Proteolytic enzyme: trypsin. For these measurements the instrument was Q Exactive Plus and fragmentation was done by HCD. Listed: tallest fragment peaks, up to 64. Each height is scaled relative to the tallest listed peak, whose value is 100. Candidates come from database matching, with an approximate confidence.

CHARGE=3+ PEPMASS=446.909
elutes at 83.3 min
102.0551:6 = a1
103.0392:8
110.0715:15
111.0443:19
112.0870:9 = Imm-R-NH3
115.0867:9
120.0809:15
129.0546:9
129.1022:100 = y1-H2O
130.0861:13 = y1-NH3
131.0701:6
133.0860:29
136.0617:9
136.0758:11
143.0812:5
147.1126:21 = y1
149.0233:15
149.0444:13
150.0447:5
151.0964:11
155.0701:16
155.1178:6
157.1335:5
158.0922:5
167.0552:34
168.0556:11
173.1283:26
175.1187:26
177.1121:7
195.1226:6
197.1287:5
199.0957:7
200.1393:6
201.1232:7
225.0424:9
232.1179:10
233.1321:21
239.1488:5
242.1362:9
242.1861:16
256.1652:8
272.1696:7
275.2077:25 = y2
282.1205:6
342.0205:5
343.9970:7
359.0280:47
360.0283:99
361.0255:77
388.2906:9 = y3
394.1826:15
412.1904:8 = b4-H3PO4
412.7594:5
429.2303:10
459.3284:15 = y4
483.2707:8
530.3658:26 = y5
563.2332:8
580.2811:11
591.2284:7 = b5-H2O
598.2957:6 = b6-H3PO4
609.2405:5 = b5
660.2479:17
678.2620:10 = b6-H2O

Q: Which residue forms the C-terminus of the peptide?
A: Lysine (K)

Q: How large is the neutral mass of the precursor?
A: That works out to 1337.705 Da: (m/z − 1.00728) × 3.

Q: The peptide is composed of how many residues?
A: A total of 12 residues.

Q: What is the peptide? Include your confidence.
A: ERS[Phospho]GVSLAALKK (confidence 95%)

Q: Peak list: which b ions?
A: b5.

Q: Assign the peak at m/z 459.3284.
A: The peak at m/z 459.3284 is assigned to y4, which represents the last 4 residues (ALKK), charge 1+.